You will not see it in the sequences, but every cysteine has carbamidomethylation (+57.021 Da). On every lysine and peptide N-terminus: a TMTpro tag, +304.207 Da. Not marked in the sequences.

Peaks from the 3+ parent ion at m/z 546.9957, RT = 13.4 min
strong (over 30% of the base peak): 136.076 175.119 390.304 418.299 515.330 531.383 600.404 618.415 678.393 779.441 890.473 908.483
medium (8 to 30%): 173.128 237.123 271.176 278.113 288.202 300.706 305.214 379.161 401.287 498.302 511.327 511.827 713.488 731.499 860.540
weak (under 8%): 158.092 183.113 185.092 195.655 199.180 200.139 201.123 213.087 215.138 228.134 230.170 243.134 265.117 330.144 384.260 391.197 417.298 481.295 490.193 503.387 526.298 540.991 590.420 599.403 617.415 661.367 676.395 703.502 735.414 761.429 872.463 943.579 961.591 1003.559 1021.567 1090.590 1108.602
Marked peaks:
y1 +R	175.119
y2 +L	288.202
y3 +L	401.287
y4 +N	515.330
y5 +Y	678.393
y6 +T	779.441
y7 +E	908.483
y8 +L	1021.567
y9 +S	1108.602
b1 +I	418.299
b2 +I	531.383
b3 +S	618.415
b4 +L	731.499
b5 +E	860.540
b6 +T	961.591
y1-NH3	158.092
y2-NH3	271.176
y3-NH3	384.260
y4-NH3	498.302
y5-NH3	661.367
y6-H2O	761.429
y7-H2O	890.473
y8-H2O	1003.559
y9-H2O	1090.590
b3-H2O	600.404
b4-H2O	713.488
b6-H2O	943.579
a1	390.304
a2	503.387
a3	590.420
a4	703.502
precursor-H2O+++	540.991
internal IS-CO	173.128
internal IS-H2O	183.113
internal NL-CO	200.139
internal IS	201.123
internal LE-CO	215.138
internal NL	228.134
internal TY-CO	237.123
internal LE	243.134
internal TY	265.117
internal YN	278.113
internal TYN	379.161
internal YNL	391.197
imm. Y	136.076
intact tag	305.214
Proposed sequence: IISLETYNLLR (0.99)
Modifications: only the fixed ones; Formula: C69[13C]7H128N16[15N]2O21; Protein: Plectin (PLEC, Q15149); Residues: 3794-3804; Protein's organism: Homo sapiens; Precursor neutral mass: 1637.965 Da

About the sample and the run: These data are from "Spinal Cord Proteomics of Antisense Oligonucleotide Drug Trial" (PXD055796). Derived from Homo sapiens. Sample details: run type: fraction series; material: spinal cord tissue; extract: high-pH reversed-phase peptide fraction; fraction: 24. Proteins were cut into peptides with trypsin. Acquired on Orbitrap Astral with HCD.